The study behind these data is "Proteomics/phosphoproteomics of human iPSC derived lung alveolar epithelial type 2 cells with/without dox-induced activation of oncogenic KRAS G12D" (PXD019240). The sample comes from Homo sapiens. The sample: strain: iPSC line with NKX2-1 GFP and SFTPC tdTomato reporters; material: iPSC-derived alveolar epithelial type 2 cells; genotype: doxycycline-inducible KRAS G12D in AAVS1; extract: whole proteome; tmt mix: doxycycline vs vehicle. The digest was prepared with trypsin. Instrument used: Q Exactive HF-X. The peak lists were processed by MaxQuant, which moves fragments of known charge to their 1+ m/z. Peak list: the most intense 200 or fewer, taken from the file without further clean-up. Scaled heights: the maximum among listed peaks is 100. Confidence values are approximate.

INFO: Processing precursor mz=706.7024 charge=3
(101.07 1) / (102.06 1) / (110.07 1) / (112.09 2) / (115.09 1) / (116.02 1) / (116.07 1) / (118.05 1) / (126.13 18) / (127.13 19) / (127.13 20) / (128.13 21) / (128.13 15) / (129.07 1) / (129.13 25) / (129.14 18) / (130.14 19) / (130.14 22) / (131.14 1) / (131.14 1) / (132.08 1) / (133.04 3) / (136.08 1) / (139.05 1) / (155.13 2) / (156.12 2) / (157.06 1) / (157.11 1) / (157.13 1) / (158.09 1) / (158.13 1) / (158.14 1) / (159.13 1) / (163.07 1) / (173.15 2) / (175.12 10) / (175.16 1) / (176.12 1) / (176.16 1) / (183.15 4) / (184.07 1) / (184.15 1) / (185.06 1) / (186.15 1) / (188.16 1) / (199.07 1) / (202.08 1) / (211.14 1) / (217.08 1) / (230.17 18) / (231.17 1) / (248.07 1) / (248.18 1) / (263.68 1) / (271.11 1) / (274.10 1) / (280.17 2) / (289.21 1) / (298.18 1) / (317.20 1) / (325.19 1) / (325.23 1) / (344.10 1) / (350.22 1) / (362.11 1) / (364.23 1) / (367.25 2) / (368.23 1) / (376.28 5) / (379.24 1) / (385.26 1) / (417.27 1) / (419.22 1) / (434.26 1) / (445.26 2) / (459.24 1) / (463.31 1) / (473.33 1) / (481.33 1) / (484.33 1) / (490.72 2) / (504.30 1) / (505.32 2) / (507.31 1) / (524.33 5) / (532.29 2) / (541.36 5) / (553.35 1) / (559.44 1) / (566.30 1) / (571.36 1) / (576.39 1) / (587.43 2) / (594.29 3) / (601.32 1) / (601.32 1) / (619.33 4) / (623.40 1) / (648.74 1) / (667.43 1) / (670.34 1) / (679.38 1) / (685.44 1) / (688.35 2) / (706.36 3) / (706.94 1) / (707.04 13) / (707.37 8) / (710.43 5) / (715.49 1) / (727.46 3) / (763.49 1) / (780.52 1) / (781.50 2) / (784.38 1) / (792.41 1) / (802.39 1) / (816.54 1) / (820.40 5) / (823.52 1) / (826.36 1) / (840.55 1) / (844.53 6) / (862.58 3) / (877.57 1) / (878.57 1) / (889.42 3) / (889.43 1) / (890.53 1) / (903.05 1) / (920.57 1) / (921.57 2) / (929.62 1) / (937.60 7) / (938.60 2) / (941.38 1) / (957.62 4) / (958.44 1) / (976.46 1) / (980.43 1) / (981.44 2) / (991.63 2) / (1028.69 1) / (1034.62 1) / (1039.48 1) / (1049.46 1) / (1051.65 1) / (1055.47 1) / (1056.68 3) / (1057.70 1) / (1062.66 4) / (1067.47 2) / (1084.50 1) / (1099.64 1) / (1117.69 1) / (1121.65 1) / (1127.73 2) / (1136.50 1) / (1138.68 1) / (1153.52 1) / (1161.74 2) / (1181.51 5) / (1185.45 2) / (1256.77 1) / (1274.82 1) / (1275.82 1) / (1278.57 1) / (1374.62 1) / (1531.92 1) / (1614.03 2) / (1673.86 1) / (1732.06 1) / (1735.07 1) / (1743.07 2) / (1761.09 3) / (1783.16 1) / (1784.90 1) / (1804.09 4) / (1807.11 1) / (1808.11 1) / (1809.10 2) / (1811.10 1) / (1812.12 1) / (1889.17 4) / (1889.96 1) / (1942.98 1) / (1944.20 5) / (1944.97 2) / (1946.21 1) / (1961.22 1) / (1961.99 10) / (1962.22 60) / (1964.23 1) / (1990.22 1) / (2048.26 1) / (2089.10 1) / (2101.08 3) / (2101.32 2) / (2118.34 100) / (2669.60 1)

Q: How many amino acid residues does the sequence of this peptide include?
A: 17 residues.

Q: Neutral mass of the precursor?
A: By the relation M = (m/z − 1.00728) × 3, M is 2117.085 Da.

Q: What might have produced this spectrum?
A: [TMT6plex]-SQSSSNC[Carbamidomethyl]SNPISVPLRR (very strong)

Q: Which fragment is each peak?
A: 175.12 -> y1; 541.36 -> y4; 727.46 -> y6; 364.23 -> y6++; 840.55 -> y7; 937.60 -> y8; 1051.65 -> y9; 1138.68 -> y10; 317.20 -> b1; 445.26 -> b2; 532.29 -> b3; 619.33 -> b4; 820.40 -> b6; 980.43 -> b7; 1067.47 -> b8; 1181.51 -> b9; 1278.57 -> b10; 157.11 -> y1-H2O; 158.09 -> y1-NH3; 524.33 -> y4-NH3; 623.40 -> y5-NH3; 710.43 -> y6-NH3; 823.52 -> y7-NH3; 920.57 -> y8-NH3; 1034.62 -> y9-NH3; 1121.65 -> y10-NH3; 601.32 -> b4-H2O; 688.35 -> b5-H2O; 802.39 -> b6-H2O; 1049.46 -> b8-H2O; 1374.62 -> b11-NH3; 289.21 -> a1; 417.27 -> a2; 504.30 -> a3; 792.41 -> a6; 101.07 -> imm. Q; 112.09 -> imm. R-NH3; 133.04 -> imm. C(cam); 230.17 -> intact tag; 126.13 -> reporter; 127.13 -> reporter; 127.13 -> reporter; 128.13 -> reporter; 128.13 -> reporter; 129.13 -> reporter; 129.14 -> reporter; 130.14 -> reporter; 130.14 -> reporter; 131.14 -> reporter; 131.14 -> reporter; 176.12 -> y1 isotope; 231.17 -> intact tag isotope; 938.60 -> y8 isotope

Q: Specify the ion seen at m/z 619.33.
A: The signal at m/z 619.33 is annotated b4: the first 4 residues (SQSS), charge 1+.